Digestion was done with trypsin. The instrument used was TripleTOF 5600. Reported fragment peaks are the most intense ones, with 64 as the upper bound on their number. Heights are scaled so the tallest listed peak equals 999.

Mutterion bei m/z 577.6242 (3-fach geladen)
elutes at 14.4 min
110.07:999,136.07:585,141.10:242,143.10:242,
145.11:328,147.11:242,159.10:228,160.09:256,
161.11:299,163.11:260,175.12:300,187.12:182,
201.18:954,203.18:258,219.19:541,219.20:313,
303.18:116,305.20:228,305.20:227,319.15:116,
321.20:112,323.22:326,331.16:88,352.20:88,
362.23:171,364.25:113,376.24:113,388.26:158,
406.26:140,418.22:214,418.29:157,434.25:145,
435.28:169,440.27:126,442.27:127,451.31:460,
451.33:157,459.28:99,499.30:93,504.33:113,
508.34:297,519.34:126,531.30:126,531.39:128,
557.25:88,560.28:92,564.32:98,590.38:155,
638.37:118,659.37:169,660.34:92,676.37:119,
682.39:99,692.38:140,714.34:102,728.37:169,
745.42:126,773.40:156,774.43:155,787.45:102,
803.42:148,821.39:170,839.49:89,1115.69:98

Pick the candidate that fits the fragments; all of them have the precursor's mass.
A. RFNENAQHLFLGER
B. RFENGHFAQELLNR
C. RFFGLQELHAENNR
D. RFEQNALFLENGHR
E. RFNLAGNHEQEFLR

Candidate E: RFNLAGNHEQEFLR. Compare the matched b and y ions: 4 for A, 2 for B, 2 for C, 2 for D and 9 for E.

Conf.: 99%
Assignments: Imm-H = 110.07, y1 = 175.12, b3 = 418.22, b6 = 659.37, y3 = 435.28, b7 = 773.40, y6-H2O = 803.42, y5 = 692.38, b4 = 531.30, y12(2+) = 714.34, y4 = 564.32